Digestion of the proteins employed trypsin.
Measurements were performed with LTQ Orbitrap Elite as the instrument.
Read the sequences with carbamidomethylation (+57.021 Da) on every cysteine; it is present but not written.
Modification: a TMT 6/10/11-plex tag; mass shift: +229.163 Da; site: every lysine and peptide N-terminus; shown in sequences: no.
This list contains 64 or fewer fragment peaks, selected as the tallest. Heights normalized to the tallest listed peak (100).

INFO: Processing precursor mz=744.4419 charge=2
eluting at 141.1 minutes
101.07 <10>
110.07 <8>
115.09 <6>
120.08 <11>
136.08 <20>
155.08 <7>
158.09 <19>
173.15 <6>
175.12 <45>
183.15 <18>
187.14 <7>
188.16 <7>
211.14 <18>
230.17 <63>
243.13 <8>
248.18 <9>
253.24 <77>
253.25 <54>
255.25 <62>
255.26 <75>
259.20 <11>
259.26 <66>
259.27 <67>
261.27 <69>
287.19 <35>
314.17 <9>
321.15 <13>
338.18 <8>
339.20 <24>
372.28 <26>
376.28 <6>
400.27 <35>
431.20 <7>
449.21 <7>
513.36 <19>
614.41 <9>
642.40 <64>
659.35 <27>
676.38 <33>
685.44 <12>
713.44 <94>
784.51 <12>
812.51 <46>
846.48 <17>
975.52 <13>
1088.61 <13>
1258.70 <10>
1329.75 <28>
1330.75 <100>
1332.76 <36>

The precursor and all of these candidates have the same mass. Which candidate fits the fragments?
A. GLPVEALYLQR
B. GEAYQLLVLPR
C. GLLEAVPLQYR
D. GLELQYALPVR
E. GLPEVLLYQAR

Pick C, GLLEAVPLQYR. Count the b and y ions that match: 4 for A, 2 for B, 12 for C, 6 for D and 4 for E.

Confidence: 99%
Fragment annotation: 101.07 -> imm Q, 136.08 -> imm Y, 158.09 -> y1-NH3, 175.12 -> y1, 230.17 -> whole tag, 259.20 -> a1, 287.19 -> b1, 314.17 -> internal-LEA, 321.15 -> y2-NH3, 338.18 -> y2, 339.20 -> internal-PLQ, 372.28 -> a2, 400.27 -> b2, 449.21 -> y3-NH3, 513.36 -> b3, 614.41 -> a4, 642.40 -> b4, 659.35 -> y5-NH3, 676.38 -> y5, 685.44 -> a5, 713.44 -> b5, 784.51 -> a6, 812.51 -> b6, 846.48 -> y7, 975.52 -> y8, 1088.61 -> y9